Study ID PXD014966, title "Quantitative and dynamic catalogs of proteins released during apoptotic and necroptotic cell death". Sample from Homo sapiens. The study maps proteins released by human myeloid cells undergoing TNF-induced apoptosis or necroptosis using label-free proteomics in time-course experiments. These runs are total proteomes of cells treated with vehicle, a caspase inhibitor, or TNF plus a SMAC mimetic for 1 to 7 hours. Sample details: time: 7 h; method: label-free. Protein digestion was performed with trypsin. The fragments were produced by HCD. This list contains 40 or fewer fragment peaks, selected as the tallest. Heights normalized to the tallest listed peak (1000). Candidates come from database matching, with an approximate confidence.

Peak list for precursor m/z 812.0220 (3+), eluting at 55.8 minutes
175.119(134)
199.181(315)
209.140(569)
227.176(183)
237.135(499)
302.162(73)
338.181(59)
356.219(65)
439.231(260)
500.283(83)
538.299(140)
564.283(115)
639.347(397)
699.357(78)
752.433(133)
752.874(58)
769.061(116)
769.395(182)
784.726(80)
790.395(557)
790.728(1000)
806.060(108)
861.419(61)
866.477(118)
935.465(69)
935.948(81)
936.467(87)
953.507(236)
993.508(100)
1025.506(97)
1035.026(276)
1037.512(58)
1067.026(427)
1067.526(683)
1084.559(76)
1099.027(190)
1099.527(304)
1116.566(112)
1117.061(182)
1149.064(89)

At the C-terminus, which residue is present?
R, that is, arginine.

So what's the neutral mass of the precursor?
The value is 2433.044 Da, the product of (m/z − 1.00728) and 3.

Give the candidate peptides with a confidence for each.
LIEAEDNM[Oxidation]NC[Carbamidomethyl]QM[Oxidation]SNITVTYR 90%

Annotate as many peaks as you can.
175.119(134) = y1
199.181(315) = a2
209.140(569) = none
227.176(183) = b2
237.135(499) = none
302.162(73) = none
338.181(59) = y2
356.219(65) = b3
439.231(260) = y3
500.283(83) = none
538.299(140) = y4
564.283(115) = none
639.347(397) = y5
699.357(78) = none
752.433(133) = y6
752.874(58) = none
769.061(116) = none
769.395(182) = none
784.726(80) = none
790.395(557) = none
790.728(1000) = none
806.060(108) = none
861.419(61) = none
866.477(118) = y7
935.465(69) = none
935.948(81) = none
936.467(87) = none
953.507(236) = y8
993.508(100) = none
1025.506(97) = none
1035.026(276) = none
1037.512(58) = none
1067.026(427) = none
1067.526(683) = none
1084.559(76) = none
1099.027(190) = none
1099.527(304) = none
1116.566(112) = none
1117.061(182) = none
1149.064(89) = none